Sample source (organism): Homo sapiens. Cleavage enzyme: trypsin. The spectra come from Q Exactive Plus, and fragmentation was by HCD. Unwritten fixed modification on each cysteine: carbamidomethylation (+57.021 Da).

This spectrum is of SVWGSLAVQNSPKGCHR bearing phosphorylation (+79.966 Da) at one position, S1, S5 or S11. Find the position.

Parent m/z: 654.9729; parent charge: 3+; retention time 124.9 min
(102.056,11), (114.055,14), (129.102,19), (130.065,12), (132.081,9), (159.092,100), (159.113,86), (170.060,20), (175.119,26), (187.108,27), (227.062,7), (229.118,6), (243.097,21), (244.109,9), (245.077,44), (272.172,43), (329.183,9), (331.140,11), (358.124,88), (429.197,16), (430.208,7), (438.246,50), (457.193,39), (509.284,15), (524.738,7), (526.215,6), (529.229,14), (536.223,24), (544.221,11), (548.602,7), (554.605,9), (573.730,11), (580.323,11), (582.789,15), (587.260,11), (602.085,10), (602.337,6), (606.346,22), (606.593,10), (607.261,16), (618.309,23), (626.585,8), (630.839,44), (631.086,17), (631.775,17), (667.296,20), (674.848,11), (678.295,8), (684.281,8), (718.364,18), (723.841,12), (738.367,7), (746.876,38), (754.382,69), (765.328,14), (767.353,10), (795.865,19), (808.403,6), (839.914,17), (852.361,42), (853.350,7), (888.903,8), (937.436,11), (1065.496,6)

y10++ at 631.775, y11++ at 667.296 and y12++ at 723.841 will fit S11 but will not fit S5. Localization to S11 is in line with b2 at 187.108, y11++ at 667.296 and y14++ at 795.865; localization to S1 is not. The site is S11, that is, SVWGSLAVQNS(ph)PKGCHR.

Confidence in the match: 99%
Ions assigned:
159.092	imm W
159.113	a2
175.119	y1
187.108	b2
244.109	internal WG
329.183	internal GSLA
331.140	internal WGS
430.208	b4
529.229	y4
573.730	y9-NH3++
582.789	y10-H3PO4++
618.309	y11-H3PO4++
631.775	y10++
667.296	y11++
674.848	y12-H3PO4++
718.364	y13-H3PO4++
723.841	y12++
746.876	y14-H3PO4++
754.382	y6
767.353	y13++
795.865	y14++
839.914	y15-H3PO4++
888.903	y15++
937.436	y8-H3PO4
1065.496	y9-H3PO4